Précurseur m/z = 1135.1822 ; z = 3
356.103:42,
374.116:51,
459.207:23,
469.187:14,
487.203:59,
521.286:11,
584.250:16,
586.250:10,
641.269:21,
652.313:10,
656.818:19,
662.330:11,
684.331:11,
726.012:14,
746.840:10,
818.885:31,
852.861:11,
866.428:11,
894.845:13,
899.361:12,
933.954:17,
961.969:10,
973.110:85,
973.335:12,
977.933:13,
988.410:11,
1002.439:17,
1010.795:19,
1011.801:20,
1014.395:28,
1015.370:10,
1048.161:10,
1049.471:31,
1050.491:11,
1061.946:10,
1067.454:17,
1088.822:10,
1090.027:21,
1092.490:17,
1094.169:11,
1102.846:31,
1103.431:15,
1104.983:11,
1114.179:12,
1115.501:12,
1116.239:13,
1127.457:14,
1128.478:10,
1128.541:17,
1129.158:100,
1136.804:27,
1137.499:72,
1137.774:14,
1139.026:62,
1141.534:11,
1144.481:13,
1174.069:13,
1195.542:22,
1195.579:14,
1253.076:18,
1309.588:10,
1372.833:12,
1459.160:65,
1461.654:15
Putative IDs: {"EEDLPGEEDLPGEEDLPEVKPKS(ph)EEEGSLK": "85%"}
Elemental formula: C141H224N33O62P | Calculated monoisotopic mass: 3402.5127 Da | Intensity explained: 46% | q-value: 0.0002 | Neutral mass: 3402.525 Da | Residues whose order the peaks leave open: E1-D3, P11-L16, P17-E24, E25-K30
Identified fragments: 356.103 is b3-H2O, 374.116 is b3, 459.207 is a4, 469.187 is b4-H2O, 487.203 is b4, 584.250 is b5, 641.269 is b6, 662.330 is y6, 818.885 is y14^2+, 866.428 is y15-H2O^2+, 899.361 is b8, 1010.795 is y27^3+, 1014.395 is b9, 1090.027 is y20-H3PO4^2+, 1127.457 is b10, 1129.158 is precursor-H2O^3+, 1139.026 is y20^2+, 1195.579 is y21^2+, 1253.076 is y22^2+, 1459.160 is y26^2+

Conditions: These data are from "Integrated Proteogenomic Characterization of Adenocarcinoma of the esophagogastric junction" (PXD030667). Source organism: Homo sapiens. Tissue ground in liquid nitrogen, Triton X-100 lysis, TCA precipitation, trypsin digestion; IMAC phosphopeptide enrichment for phosphoproteome; nanoElute nanoLC on 25 cm C18 column, timsTOF Pro in PASEF mode. Peptides were generated by digestion with trypsin.